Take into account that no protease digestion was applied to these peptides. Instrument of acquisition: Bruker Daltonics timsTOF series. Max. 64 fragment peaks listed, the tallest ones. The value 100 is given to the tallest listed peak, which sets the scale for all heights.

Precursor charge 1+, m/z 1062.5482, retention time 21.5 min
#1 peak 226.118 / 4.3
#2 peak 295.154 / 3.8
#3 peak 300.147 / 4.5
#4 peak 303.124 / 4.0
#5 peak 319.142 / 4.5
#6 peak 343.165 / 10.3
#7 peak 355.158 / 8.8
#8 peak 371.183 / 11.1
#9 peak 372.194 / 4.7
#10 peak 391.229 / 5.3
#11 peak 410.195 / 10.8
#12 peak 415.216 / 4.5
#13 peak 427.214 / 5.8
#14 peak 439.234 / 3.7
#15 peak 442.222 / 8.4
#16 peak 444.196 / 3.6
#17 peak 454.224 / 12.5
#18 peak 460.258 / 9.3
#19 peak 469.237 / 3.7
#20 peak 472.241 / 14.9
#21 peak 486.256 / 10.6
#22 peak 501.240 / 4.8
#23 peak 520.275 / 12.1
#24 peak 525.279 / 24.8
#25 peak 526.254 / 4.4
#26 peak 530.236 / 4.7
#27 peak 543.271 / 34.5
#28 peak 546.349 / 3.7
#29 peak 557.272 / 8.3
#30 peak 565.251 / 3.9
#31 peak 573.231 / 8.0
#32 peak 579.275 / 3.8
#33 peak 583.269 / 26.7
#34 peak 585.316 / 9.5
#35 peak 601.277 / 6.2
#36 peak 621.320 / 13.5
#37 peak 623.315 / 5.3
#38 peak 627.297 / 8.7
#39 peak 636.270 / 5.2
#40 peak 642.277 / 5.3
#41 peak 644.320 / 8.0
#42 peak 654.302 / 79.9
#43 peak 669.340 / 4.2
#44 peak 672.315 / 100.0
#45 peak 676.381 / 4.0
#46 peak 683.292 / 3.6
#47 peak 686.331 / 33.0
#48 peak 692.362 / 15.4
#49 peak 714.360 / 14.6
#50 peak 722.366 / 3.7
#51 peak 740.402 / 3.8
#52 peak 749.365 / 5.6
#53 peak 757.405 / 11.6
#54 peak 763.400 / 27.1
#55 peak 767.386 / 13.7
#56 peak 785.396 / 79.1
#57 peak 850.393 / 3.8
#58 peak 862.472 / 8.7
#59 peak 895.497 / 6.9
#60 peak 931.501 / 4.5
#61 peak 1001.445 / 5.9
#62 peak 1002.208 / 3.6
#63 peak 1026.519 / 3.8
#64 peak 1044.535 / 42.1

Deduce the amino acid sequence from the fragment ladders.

Given a precursor m/z of 1062.5482 and a charge of 1+, the neutral mass equals 1061.541 Da.

y series read C-terminus first; origin at water plus a proton (19.018):
y? 391.229: +372.211 = an unassigned stretch
y? 520.275: +129.046 = E
y? 621.320: +101.045 = T
y? 692.362: +71.042 = A
y? 763.400: +71.038 = A
y? 862.472: +99.072 = V
Beyond the last y ion, up to the whole peptide (MH+): 200.08 = maybe A + E, or C + P; order not shown

The b ladder begins at 1.007 (a proton) and is read from the N-terminus:
b? 300.147: +299.140 = an unassigned stretch
b? 371.183: +71.036 = A
b? 442.222: +71.039 = A
b? 543.271: +101.049 = T
b? 672.315: +129.044 = E
b? 785.396: +113.081 = L/I
Beyond the last b ion, up to the whole peptide (MH+, less water): 259.14 = maybe K + M; order not shown

So far the sequence reads <gap 200.08>VAATEL<gap 259.14>, with masses in place of the unread parts. Any L could be I.

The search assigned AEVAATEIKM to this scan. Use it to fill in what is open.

AE accounts for the 200.08 gap (calc. 200.080).
KM accounts for the 259.14 gap (calc. 259.135).
The whole peptide comes to 1061.543 Da, against 1061.541 measured.

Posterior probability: 0.99
Peak identities: 300.147 [b3], 371.183 [b4], 391.229 [y3], 415.216 [internal-ATEI], 442.222 [b5], 520.275 [y4], 525.279 [b6-H2O], 543.271 [b6], 621.320 [y5], 644.320 [a7], 654.302 [b7-H2O], 672.315 [b7], 692.362 [y6], 757.405 [a8], 763.400 [y7], 767.386 [b8-H2O], 785.396 [b8], 862.472 [y8], 895.497 [b9-H2O], 1044.535 [parent-H2O]